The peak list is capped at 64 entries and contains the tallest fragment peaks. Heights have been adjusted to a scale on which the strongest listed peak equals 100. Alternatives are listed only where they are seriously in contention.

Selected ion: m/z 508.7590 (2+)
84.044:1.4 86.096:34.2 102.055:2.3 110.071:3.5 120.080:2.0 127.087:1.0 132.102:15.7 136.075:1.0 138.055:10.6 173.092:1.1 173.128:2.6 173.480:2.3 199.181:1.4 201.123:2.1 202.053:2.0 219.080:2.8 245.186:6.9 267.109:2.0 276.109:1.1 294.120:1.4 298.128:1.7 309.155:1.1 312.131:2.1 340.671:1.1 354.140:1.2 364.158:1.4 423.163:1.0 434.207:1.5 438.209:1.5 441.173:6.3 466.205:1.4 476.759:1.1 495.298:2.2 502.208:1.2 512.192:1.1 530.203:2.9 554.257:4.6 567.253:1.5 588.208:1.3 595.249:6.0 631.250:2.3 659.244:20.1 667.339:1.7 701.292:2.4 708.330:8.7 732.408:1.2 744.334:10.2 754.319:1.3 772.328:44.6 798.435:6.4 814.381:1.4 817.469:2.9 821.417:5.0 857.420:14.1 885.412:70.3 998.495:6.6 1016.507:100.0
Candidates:
1. AM(ox)SSHELLL [confident]
Chemical formula: C43H73N11O15S; Precursor mass error: +2.6 ppm; Share of listed intensity explained: 86%; Neutral mass: 1015.503 Da; Order not shown by the fragments: A1-M2, S3-H5
Peak identities: 1016.51 (precursor), 885.41 (b8), 772.33 (b7), 86.10 (imm. L/I), 659.24 (b6), 132.10 (y1), 857.42 (a8), 744.33 (a7), 708.33 (b7-CH4SO), 245.19 (y2), 798.44 (y7), 441.17 (internal SSHE), 595.25 (b6-CH4SO), 821.42 (b8-CH4SO), 110.07 (imm. H), 530.20 (b5), 219.08 (b2), 102.06 (imm. E), 631.25 (a6), 312.13 (internal SSH), 267.11 (internal HE), 434.21 (b8-H2O++), 294.12 (internal SSH-H2O), 466.21 (b5-CH4SO), 84.04 (imm. E-H2O), 754.32 (b7-H2O), 354.14 (internal SHE), 502.21 (a5), 476.76 (precursor-CH4SO++), 512.19 (b5-H2O)

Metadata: The sample comes from Homo sapiens. Recorded for this sample: run type: fraction series; strain: SK-N-MC expressing HLA-A*02:01; material: cells; health: Ewing sarcoma; treatment: untreated; extract: HLA class I peptides (bb7.2 immunoprecipitation); fraction: 4. Prep note: protease digestion skipped. The instrument used was Orbitrap Fusion.